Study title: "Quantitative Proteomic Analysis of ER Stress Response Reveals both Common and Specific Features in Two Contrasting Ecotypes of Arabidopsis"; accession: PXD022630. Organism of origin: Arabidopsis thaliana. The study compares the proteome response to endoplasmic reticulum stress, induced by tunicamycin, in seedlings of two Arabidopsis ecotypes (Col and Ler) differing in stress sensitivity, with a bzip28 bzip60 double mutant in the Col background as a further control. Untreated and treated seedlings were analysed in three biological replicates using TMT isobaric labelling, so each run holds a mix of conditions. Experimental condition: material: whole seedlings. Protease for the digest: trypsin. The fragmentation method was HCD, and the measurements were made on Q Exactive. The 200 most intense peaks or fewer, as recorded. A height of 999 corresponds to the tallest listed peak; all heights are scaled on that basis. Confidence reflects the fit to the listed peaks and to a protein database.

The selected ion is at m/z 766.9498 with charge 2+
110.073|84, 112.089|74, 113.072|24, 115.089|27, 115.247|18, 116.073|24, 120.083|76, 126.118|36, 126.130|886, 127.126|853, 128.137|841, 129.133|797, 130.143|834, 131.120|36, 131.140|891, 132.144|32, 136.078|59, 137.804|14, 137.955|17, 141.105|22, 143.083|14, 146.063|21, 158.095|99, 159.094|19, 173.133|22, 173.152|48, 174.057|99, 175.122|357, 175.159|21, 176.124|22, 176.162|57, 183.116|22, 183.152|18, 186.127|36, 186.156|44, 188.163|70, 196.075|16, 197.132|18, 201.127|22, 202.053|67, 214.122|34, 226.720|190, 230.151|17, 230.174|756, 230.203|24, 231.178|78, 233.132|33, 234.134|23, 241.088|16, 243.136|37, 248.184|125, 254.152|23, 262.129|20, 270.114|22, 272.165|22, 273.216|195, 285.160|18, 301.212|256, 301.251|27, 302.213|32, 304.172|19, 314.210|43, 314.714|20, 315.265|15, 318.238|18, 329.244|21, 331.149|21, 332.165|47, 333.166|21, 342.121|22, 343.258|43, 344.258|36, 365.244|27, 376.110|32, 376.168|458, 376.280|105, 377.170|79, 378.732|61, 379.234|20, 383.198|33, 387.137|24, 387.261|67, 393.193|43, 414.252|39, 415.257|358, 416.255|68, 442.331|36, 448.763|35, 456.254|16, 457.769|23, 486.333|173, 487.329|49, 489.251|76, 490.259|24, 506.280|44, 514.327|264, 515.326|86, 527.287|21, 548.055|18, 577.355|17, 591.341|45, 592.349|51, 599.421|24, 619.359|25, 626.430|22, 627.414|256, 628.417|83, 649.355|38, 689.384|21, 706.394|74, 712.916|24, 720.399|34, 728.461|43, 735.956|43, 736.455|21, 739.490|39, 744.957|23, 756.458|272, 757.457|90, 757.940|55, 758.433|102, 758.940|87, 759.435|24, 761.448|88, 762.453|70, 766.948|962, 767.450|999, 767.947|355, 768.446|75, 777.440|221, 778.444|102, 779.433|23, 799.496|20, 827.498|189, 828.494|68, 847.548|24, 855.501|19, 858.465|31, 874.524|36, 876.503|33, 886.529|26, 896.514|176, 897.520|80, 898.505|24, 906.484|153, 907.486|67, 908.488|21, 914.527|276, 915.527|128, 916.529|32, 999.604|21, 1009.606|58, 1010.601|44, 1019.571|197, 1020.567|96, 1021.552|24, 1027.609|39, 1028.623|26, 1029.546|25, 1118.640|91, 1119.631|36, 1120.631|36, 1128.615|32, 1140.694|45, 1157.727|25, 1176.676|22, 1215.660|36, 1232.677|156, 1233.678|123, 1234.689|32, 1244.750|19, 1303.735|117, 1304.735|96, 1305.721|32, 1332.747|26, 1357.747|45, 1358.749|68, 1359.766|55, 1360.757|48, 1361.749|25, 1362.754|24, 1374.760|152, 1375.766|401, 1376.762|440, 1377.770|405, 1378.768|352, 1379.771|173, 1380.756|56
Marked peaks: 112.089 imm. R-NH3, 126.118 reporter, 126.130 reporter, 127.126 reporter, 128.137 reporter, 129.133 reporter, 130.143 reporter, 131.140 reporter, 132.144 reporter iso1, 158.095 y1-NH3, 159.094 imm. W, 173.133 int SI-CO, 175.122 y1, 176.124 y1 iso1, 183.116 int SI-H2O, 186.127 int NV-CO, 201.127 int SI, 214.122 int NV, 230.174 cleaved tag, 231.178 cleaved tag iso1, 243.136 int LE, 254.152 int ASI-H2O, 272.165 int ASI, 273.216 a1, 301.212 b1, 302.213 b1 iso1, 304.172 int LW(+31.99)-CO, 314.210 int SIL, 332.165 int LW(+31.99), 333.166 int LW(+31.99) iso1, 376.168 y2-NH3, 377.170 y2-NH3 iso1, 387.261 a2, 393.193 y2, 415.257 b2, 416.255 b2 iso1, 456.254 int NVLE, 486.333 a3, 487.329 a3 iso1, 489.251 y3-NH3, 490.259 y3-NH3 iso1, 506.280 y3, 514.327 b3, 515.326 b3 iso1, 599.421 a4, 619.359 y4, 627.414 b4, 628.417 b4 iso1, 706.394 y5, 728.461 a5, 756.458 b5, 757.457 b5 iso1, 757.940 p-H2O(2+), 758.433 p-NH3(2+), 758.940 p-NH3(2+) iso1, 759.435 p-NH3(2+) iso2, 766.948 p(2+), 767.450 p(2+) iso1, 767.947 p(2+) iso2, 768.446 p(2+) iso3, 777.440 y6, 778.444 y6 iso1, 799.496 a6, 827.498 b6, 828.494 b6 iso1, 886.529 a7, 896.514 b7-H2O, 897.520 b7-H2O iso1, 906.484 y7, 907.486 y7 iso1, 908.488 y7 iso2, 914.527 b7, 915.527 b7 iso1, 916.529 b7 iso2, 1009.606 b8-H2O, 1010.601 b8-H2O iso1, 1019.571 y8, 1020.567 y8 iso1, 1027.609 b8, 1028.623 b8 iso1, 1118.640 y9, 1119.631 y9 iso1, 1120.631 y9 iso2, 1140.694 b9, 1215.660 y10-NH3, 1232.677 y10, 1233.678 y10 iso1, 1234.689 y10 iso2
Assignment: (+229.16)-ANVLEASILW(+31.99)R
Confidence: probable, 90%
Next best: -
Modifications: a TMT 6/10/11-plex tag on the N-terminus and dioxidation on W10 | Chemical formula: C66[13C]4H114N17[15N]O20 | Calculated monoisotopic mass: 1531.8561 Da | Precursor mass error: +18.9 ppm | Neutral mass: 1531.885 Da | Order not fixed by the main ion series: none